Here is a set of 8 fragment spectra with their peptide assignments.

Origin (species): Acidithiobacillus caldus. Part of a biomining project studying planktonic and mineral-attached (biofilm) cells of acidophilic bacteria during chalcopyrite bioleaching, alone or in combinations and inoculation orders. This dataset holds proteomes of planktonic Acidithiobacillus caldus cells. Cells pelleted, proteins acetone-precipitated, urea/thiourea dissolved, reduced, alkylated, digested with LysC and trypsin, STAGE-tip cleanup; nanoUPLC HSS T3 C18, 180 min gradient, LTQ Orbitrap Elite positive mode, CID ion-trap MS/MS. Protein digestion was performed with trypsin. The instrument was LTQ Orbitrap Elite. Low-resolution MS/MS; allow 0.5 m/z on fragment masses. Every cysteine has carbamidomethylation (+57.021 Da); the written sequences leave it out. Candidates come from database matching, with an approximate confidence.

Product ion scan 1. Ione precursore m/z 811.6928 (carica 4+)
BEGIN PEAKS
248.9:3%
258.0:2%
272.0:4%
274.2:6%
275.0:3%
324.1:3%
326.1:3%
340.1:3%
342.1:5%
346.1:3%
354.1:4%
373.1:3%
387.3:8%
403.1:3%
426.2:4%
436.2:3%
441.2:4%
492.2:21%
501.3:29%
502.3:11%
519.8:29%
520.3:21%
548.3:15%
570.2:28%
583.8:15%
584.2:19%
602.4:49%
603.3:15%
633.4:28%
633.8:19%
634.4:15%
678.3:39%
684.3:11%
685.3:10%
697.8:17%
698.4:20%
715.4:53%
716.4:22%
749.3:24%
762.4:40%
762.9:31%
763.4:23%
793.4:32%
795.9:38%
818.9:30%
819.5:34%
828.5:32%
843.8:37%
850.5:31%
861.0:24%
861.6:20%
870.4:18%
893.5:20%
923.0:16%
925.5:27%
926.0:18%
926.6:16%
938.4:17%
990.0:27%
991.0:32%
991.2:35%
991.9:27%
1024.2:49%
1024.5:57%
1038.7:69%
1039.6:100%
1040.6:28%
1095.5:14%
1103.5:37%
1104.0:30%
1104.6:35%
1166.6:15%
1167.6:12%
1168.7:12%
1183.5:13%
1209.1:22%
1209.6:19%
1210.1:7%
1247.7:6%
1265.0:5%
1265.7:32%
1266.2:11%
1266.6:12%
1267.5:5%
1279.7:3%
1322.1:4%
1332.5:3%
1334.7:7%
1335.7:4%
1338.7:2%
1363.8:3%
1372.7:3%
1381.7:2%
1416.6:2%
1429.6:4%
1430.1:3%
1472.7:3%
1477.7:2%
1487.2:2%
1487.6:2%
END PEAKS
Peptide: SSPSRQEPILAVEELPEDVEPLLLTNLVR - 0.99
Cleavages seen: 17 of 28; Taxon: Acidithiobacillus caldus
What each peak is:
| m/z | ion |
|---|---|
| 272.0 | b3 |
| 274.2 | y2 |
| 387.3 | y3 |
| 492.2 | b9(2+) |
| 501.3 | y4 |
| 502.3 | y4 M+1 |
| 519.8 | y9(2+) |
| 548.3 | b10(2+) |
| 583.8 | b11(2+) |
| 602.4 | y5 |
| 603.3 | y5 M+1 |
| 633.4 | b12(2+) |
| 697.8 | b13(2+) |
| 715.4 | y6 |
| 716.4 | y6 M+1 |
| 762.4 | b14(2+) |
| 818.9 | b15(2+) |
| 828.5 | y7 |
| 861.0 | y15(2+) |
| 923.0 | b17-H2O(2+) |
| 925.5 | y16(2+) |
| 990.0 | y17(2+) or b18(2+) |
| 1024.2 | y27(3+) |
| 1038.7 | y9 |
| 1039.6 | y18(2+) |
| 1095.5 | b10 |
| 1103.5 | b20(2+) |
| 1166.6 | b11 |
| 1167.6 | b11 M+1 |
| 1247.7 | b12-H2O |
| 1265.0 | b23(2+) |
| 1265.7 | b12 |
| 1381.7 | y12 |

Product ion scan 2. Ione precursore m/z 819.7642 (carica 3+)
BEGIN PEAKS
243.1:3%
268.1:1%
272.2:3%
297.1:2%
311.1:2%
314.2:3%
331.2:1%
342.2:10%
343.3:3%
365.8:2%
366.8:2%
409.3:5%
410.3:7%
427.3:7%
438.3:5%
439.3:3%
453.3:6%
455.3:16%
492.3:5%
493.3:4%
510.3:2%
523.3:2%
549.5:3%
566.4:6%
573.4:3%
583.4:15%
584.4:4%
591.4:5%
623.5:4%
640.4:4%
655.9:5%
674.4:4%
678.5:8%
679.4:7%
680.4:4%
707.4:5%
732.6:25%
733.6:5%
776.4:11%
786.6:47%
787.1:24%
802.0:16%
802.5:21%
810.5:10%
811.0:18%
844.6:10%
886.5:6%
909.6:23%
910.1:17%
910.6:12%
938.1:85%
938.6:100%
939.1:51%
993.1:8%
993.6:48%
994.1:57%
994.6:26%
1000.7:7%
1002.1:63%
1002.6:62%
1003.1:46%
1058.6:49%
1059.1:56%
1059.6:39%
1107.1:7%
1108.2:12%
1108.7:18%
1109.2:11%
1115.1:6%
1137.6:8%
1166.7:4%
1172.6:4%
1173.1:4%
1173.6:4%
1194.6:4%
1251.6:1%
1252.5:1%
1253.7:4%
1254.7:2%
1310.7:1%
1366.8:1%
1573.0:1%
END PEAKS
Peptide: GGQVLQGMDPGMVDQLVPLLHPR - 0.90
Cleavages seen: 9 of 22
What each peak is:
| m/z | ion |
|---|---|
| 243.1 | b3 |
| 272.2 | y2 |
| 342.2 | b4 |
| 366.8 | y6(2+) |
| 409.3 | y3 |
| 427.3 | a5 |
| 438.3 | b5-NH3 |
| 455.3 | b5 |
| 566.4 | b6-NH3 |
| 583.4 | b6 |
| 584.4 | b6 M+1 |
| 623.5 | b7-NH3 |
| 640.4 | b7 |
| 732.6 | y6 |
| 733.6 | y6 M+1 |
| 786.6 | y14(2+) |
| 886.5 | b9 |
| 909.6 | y16(2+) |
| 938.1 | y17(2+) |
| 993.1 | y18-H2O(2+) |
| 1002.1 | y18(2+) |
| 1058.6 | y19(2+) |
| 1108.2 | y20(2+) |
| 1253.7 | b13-NH3 |
| 1254.7 | b13-NH3 M+1 |

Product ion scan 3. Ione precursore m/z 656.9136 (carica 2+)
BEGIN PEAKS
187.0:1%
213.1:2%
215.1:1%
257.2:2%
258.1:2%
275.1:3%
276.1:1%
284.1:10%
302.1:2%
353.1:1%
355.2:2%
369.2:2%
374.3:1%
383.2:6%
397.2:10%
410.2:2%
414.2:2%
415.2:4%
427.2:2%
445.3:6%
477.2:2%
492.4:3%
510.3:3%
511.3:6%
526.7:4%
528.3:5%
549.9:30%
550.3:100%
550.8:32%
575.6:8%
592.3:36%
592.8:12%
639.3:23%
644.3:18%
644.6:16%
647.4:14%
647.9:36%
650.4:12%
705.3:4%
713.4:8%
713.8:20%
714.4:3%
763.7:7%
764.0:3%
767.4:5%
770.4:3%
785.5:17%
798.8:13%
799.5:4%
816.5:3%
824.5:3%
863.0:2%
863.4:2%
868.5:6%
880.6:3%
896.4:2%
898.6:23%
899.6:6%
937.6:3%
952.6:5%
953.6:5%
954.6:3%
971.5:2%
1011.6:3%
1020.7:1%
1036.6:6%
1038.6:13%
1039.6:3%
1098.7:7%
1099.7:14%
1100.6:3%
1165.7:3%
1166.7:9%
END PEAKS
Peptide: TLSIIKPDAVKK - 0.99
Cleavages seen: 8 of 11; Taxon: Acidithiobacillus caldus
What each peak is:
| m/z | ion |
|---|---|
| 257.2 | y2-H2O |
| 258.1 | y2-NH3 |
| 275.1 | y2 |
| 284.1 | b3-H2O |
| 302.1 | b3 |
| 374.3 | y3 |
| 397.2 | b4-H2O |
| 415.2 | b4 |
| 445.3 | y4 |
| 510.3 | b5-H2O |
| 528.3 | b5 |
| 550.3 | y10(2+) |
| 639.3 | b6-NH3 or y6-H2O |
| 647.9 | prec-H2O(2+) |
| 767.4 | y7-H2O |
| 785.5 | y7 |
| 868.5 | b8 |
| 880.6 | y8-H2O |
| 898.6 | y8 |
| 899.6 | y8 M+1 |
| 1011.6 | y9 |
| 1038.6 | b10 |
| 1039.6 | b10 M+1 |
| 1098.7 | y10 |
| 1166.7 | b11 |

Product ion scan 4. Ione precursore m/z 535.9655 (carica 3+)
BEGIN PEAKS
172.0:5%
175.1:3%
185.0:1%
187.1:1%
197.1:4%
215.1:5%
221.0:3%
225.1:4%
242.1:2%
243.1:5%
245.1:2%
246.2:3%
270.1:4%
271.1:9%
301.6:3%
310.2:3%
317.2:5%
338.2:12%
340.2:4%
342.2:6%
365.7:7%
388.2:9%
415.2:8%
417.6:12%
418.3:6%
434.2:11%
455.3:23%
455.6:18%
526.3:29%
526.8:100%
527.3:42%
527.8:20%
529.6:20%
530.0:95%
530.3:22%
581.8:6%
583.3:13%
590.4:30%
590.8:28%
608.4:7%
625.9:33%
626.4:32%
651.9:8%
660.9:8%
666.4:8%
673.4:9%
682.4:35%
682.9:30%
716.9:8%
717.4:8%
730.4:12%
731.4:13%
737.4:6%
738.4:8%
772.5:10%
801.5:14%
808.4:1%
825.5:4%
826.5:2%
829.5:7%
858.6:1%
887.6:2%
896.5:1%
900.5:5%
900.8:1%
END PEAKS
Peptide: ELLAQAIHQSSPRR - 0.99
Cleavages seen: 7 of 13; Taxon: Acidithiobacillus caldus
What each peak is:
| m/z | ion |
|---|---|
| 175.1 | y1 |
| 225.1 | b2-H2O |
| 243.1 | b2 |
| 301.6 | y5(2+) |
| 338.2 | b3-H2O |
| 365.7 | y6(2+) |
| 417.6 | y11(3+) |
| 434.2 | y7(2+) |
| 455.3 | y12(3+) |
| 526.3 | y9(2+) |
| 527.3 | a5 |
| 530.0 | prec-H2O(3+) |
| 608.4 | b6-H2O |
| 625.9 | y11(2+) |
| 673.4 | y12-H2O(2+) |
| 682.4 | y12(2+) |
| 730.4 | y6 |

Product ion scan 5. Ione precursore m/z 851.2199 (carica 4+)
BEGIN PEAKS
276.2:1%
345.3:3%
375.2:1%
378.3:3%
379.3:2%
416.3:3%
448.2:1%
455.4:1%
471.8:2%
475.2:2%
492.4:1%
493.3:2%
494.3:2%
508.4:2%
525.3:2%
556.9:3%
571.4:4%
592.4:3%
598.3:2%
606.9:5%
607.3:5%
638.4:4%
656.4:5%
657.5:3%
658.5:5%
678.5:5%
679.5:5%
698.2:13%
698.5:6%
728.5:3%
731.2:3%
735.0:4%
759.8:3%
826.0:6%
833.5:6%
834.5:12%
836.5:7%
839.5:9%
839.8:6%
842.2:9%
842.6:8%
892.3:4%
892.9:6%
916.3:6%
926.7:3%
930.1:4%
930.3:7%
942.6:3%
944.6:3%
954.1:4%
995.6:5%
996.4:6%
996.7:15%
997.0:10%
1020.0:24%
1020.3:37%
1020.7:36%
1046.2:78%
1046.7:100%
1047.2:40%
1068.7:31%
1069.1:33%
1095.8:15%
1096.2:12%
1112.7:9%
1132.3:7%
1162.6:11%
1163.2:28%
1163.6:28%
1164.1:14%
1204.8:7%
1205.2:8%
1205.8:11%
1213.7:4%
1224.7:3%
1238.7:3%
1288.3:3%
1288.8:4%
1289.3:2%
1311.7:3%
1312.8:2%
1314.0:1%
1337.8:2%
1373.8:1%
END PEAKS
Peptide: AQPVELADAVFAVPYNEALLHQVVVAQLAGLR - 0.90
Cleavages seen: 11 of 31; Taxon: Acidithiobacillus caldus
What each peak is:
| m/z | ion |
|---|---|
| 345.3 | y3 |
| 378.3 | b4-H2O |
| 416.3 | y4 |
| 525.3 | b5 |
| 638.4 | b6 |
| 698.2 | y19(3+) |
| 728.5 | y7 |
| 834.5 | b16-H2O(2+) |
| 926.7 | y9 |
| 1046.2 | y19(2+) |
| 1068.7 | y30(3+) |
| 1095.8 | y20(2+) |
| 1204.8 | y22(2+) |
| 1238.7 | b23(2+) |
| 1288.3 | b24(2+) |
| 1311.7 | b13 |
| 1312.8 | b13 M+1 |
| 1337.8 | b25(2+) |

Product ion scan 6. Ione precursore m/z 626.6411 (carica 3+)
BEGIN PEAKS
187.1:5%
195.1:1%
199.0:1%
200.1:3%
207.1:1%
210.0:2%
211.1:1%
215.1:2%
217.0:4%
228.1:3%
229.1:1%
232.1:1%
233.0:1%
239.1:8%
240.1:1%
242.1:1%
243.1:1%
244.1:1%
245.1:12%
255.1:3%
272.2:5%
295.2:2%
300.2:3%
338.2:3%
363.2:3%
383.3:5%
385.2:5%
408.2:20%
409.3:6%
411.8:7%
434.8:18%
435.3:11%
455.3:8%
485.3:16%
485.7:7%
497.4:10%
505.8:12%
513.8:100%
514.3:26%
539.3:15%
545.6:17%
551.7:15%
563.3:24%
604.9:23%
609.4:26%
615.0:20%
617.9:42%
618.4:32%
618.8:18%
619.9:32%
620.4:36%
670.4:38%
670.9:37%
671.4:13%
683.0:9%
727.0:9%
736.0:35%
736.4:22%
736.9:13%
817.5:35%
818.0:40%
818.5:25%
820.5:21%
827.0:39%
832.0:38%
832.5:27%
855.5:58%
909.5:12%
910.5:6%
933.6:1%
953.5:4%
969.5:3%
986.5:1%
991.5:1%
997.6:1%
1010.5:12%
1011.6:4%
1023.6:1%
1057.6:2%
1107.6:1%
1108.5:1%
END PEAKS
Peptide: DEYMTLRTPEGAPLER - 0.99
Cleavages seen: 8 of 15; Taxon: Acidithiobacillus caldus
What each peak is:
| m/z | ion |
|---|---|
| 217.0 | a2 |
| 245.1 | b2 |
| 408.2 | b3 |
| 409.3 | b3 M+1 |
| 434.8 | y8(2+) |
| 455.3 | b7(2+) |
| 485.3 | y9(2+) |
| 505.8 | b8(2+) |
| 514.3 | y4 |
| 539.3 | b4 |
| 563.3 | y10(2+) |
| 619.9 | y11(2+) |
| 670.4 | y12(2+) |
| 683.0 | b12(2+) |
| 727.0 | y13-H2O(2+) |
| 736.0 | y13(2+) |
| 817.5 | y14(2+) |
| 909.5 | b7 |
| 910.5 | b7 M+1 |
| 969.5 | y9 |
| 1010.5 | b8 |
| 1011.6 | b8 M+1 |

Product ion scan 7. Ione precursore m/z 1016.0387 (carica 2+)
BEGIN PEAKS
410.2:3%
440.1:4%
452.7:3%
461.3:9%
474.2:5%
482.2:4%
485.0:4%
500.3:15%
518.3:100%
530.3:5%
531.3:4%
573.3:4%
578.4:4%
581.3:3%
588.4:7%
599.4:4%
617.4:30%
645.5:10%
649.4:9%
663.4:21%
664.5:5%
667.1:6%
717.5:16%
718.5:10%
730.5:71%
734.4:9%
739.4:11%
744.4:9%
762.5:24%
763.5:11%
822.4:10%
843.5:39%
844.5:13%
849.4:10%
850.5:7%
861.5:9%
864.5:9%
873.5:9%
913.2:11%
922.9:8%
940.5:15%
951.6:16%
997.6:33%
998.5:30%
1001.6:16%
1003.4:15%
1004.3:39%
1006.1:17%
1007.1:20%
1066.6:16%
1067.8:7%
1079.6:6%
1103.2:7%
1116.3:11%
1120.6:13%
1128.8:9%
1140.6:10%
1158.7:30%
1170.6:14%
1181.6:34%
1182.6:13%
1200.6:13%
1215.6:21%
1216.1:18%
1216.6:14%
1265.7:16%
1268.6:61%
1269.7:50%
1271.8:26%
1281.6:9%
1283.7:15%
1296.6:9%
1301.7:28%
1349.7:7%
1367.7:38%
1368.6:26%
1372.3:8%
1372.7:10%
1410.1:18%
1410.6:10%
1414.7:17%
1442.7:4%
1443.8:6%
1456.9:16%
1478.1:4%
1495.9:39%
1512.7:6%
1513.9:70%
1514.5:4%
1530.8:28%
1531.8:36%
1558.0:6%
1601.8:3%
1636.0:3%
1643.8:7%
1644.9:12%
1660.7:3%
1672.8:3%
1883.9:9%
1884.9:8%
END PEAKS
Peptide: DASLSTGQITDVILVGGQTR - 0.99
Cleavages seen: 10 of 19; Taxon: Acidithiobacillus caldus
What each peak is:
| m/z | ion |
|---|---|
| 461.3 | y4 |
| 474.2 | b5 |
| 500.3 | y5-H2O |
| 518.3 | y5 |
| 599.4 | y6-H2O |
| 617.4 | y6 |
| 730.5 | y7 |
| 843.5 | y8 |
| 844.5 | y8 M+1 |
| 873.5 | b9 |
| 1007.1 | prec-H2O(2+) |
| 1158.7 | y11 |
| 1170.6 | b12-H2O |
| 1271.8 | y12 |
| 1283.7 | b13-H2O |
| 1301.7 | b13 |
| 1414.7 | b14 |
| 1456.9 | y14 |
| 1495.9 | b15-H2O |
| 1513.9 | b15 |
| 1558.0 | y15 |
| 1644.9 | y16 |

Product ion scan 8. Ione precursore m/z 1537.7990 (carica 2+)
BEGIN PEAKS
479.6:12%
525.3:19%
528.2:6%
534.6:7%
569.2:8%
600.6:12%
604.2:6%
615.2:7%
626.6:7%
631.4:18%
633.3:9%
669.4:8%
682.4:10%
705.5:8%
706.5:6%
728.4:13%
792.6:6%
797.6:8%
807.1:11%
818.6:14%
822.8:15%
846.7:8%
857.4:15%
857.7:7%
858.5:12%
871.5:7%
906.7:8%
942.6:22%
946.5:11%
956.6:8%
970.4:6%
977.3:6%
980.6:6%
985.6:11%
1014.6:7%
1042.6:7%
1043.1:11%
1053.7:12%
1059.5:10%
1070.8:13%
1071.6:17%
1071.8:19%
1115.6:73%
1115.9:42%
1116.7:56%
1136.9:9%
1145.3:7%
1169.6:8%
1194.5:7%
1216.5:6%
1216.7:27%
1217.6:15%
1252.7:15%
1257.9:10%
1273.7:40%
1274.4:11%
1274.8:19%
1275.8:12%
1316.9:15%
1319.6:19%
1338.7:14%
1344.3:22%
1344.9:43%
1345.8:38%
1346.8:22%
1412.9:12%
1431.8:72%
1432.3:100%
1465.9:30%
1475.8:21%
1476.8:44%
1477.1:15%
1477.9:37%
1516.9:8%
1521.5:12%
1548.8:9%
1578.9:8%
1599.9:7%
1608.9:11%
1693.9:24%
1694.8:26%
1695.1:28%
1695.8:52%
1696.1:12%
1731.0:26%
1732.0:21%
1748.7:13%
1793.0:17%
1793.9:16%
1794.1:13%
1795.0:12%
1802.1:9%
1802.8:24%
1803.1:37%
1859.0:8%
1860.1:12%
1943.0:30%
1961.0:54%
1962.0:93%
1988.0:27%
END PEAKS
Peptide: NVPLISGFIEPDVFAMAGTPAEIYNPALK - 0.90
Cleavages seen: 9 of 28; Taxon: Acidithiobacillus caldus
What each peak is:
| m/z | ion |
|---|---|
| 525.3 | y5-NH3 |
| 705.5 | y6 |
| 818.6 | y7 |
| 1042.6 | a10 |
| 1053.7 | b10-NH3 |
| 1115.6 | y10 |
| 1216.7 | y11 |
| 1217.6 | y11 M+1 |
| 1273.7 | y12 |
| 1344.9 | y13 |
| 1345.8 | y13 M+1 |
| 1475.8 | y14 |
| 1599.9 | b15 |
| 1693.9 | y16 |
| 1694.8 | y16 M+1 |
| 1731.0 | b16 |
| 1732.0 | b16 M+1 |
| 1793.0 | y17 |
| 1793.9 | y17 M+1 |
| 1802.1 | b17 |
| 1859.0 | b18 |
| 1943.0 | b19-NH3 |